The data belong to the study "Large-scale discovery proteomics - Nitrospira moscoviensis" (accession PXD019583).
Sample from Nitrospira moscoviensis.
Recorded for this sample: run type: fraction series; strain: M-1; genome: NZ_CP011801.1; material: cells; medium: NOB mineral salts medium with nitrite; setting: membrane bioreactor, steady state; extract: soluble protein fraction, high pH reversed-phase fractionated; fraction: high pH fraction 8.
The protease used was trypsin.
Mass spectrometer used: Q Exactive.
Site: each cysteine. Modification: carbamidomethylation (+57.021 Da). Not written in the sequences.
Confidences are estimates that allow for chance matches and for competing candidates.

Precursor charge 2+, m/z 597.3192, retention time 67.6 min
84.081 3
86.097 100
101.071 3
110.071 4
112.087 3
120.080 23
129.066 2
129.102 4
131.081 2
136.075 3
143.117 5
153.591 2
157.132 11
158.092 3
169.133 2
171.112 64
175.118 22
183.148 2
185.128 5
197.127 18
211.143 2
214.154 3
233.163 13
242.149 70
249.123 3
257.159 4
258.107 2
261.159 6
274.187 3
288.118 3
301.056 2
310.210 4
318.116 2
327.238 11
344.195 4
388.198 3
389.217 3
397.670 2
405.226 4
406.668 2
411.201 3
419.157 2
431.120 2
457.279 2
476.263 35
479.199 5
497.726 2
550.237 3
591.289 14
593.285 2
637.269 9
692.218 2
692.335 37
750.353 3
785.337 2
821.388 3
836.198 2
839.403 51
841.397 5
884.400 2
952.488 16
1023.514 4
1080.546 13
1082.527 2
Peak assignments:
175.12,y1
274.19,y2
405.23,y3
476.26,y4
591.29,y5
692.34,y6
839.40,y7
952.49,y8
1080.55,y10
171.11,b2
242.15,b3
158.09,y1-NH3
257.16,y2-NH3
388.20,y3-NH3
821.39,y7-H2O
411.20,y7-H2O(2+)
143.12,a2
214.15,a3
101.07,GA-CO internal
129.07,GA internal
157.13,AL-CO internal
185.13,AL internal
233.16,LF-CO internal
249.12,FT internal
261.16,LF internal
288.12,TDA internal
389.22,GALF internal
419.16,TDAM internal
86.10,imm(L/I)
112.09,imm(R-NH3)
120.08,imm(F)
Candidates:
1. LGALFTDAMVR (confidence 99%)
Mods: none | Formula: C53H88N14O15S | Mass error: -3.0 ppm | Source protein: Aminotransferase (aspC, A0A0K2GBZ8) | Position in protein: 284-294 | Taxon: Nitrospira moscoviensis | Neutral mass: 1192.624 Da